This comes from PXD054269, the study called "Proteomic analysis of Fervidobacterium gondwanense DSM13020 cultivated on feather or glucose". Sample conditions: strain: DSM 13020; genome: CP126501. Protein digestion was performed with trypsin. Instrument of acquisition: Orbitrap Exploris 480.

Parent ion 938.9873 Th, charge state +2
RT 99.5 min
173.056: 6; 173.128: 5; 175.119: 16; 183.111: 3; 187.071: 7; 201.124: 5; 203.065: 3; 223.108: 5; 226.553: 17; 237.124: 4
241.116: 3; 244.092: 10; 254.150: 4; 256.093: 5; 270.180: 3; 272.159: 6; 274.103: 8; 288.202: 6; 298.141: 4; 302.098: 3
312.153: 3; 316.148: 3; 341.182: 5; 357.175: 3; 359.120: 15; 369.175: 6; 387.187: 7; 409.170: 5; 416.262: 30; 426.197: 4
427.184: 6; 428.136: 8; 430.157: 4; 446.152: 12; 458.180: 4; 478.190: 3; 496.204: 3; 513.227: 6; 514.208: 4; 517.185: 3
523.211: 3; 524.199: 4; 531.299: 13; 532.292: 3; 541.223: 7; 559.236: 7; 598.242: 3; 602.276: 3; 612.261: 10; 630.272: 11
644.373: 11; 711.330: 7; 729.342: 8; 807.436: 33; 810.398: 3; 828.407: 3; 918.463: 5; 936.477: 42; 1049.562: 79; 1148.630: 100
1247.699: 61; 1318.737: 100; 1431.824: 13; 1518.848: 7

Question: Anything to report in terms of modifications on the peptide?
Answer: No modification to report.

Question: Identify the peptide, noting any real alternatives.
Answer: GDADSIAVVLEYLDQLR (0.99)

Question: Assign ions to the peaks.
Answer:
175.12: y1+
288.20: y2+
416.26: y3+
644.37: y5+
807.44: y6+
936.48: y7+
1049.56: y8+
1148.63: y9+
1247.70: y10+
1318.74: y11+
1431.82: y12+
1518.85: y13+
173.06: b2+
244.09: b3+
359.12: b4+
446.15: b5+
559.24: b6+
630.27: b7+
729.34: b8+
828.41: b9+
918.46: y7-H2O+
428.14: b5-H2O+
541.22: b6-H2O+
612.26: b7-H2O+
711.33: b8-H2O+
810.40: b9-H2O+
602.28: a7+
173.13: internal-SI-CO
183.11: internal-SI-H2O
187.07: internal-DA
201.12: internal-SI
203.07: internal-DS
254.15: internal-SIA-H2O
256.09: internal-ADS-H2O
270.18: internal-AVV
272.16: internal-SIA
274.10: internal-ADS
298.14: internal-DSI-H2O
302.10: internal-DAD
316.15: internal-DSI
357.18: internal-LDQ
387.19: internal-ADSI

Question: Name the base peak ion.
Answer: m/z 1148.630: y9+, the last 9 residues (VLEYLDQLR), charge 1+.

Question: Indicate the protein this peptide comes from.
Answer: Peptide/nickel transport system substrate-binding protein (SAMN02745226_00706, A0A1M7SBG3), residues 306 to 322.

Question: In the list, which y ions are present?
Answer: y1, y2, y3, y5, y6, y7, y8, y9, y10, y11, y12 and y13.

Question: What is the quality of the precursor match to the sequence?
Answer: Calculated m/z: 938.9862; error: +1.2 ppm.